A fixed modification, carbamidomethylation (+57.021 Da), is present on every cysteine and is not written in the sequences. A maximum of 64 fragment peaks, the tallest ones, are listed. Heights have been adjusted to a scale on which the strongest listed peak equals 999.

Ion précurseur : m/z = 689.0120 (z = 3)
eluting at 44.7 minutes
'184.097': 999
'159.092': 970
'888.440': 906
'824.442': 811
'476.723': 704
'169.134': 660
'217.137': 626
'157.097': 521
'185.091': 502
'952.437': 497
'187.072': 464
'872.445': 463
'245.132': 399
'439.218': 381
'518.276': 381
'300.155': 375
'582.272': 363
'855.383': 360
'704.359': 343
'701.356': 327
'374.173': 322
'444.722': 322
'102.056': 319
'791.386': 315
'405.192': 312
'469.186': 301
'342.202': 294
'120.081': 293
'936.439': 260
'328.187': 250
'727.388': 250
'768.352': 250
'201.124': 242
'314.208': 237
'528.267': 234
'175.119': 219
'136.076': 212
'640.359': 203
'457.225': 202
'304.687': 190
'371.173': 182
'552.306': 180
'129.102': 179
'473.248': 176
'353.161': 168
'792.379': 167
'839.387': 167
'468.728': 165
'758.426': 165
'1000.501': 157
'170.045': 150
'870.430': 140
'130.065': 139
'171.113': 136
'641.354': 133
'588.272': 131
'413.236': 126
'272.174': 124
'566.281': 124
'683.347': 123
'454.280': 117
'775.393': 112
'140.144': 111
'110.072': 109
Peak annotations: 175.119 -> y1, 469.186 -> y3, 582.272 -> y4, 768.352 -> y5, 855.383 -> y6, 952.437 -> y7, 476.723 -> y7++, 245.132 -> b2, 374.173 -> b3, 473.248 -> b4, 701.356 -> b5, 1000.501 -> b8, 872.445 -> b14++, 405.192 -> y3-CH4SO, 518.276 -> y4-CH4SO, 704.359 -> y5-CH4SO, 791.386 -> y6-CH4SO, 888.440 -> y7-CH4SO, 444.722 -> y7-CH4SO++, 217.137 -> a2, 300.155 -> internal LGE, 353.161 -> internal PSW-H2O, 371.173 -> internal PSW, 413.236 -> internal LGEL, 528.267 -> internal K(succ)LGE, 588.272 -> internal MEVK(succ), 102.056 -> imm. E, 159.092 -> imm. W
First choice: LMEVK(succ)LGELPSWIM(ox)M(ox)R
Conf.: firm
Close rivals: nothing close
PTMs: succinylation on K5, oxidation on M14 and oxidation on M15
Molecular formula: C91H149N21O27S3
Theoretical neutral mass: 2064.0094 Da
Precursor mass error: +2.3 ppm
Matched intensity: 52%
Taxon: Mus musculus
Observed mass: 2064.014 Da
Residues whose order the peaks leave open: L1-M2, L6-E8

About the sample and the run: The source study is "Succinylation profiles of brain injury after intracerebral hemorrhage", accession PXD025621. Source species: Mus musculus. Conditions of this sample: strain: C57BL/6; material: brain tissue; treatment: sham (saline injection); time: 3 days after surgery; extract: succinyllysine-enriched peptides. The peptides result from digestion with trypsin. The mass spectrometer used was Q Exactive HF, with HCD as the fragmentation method.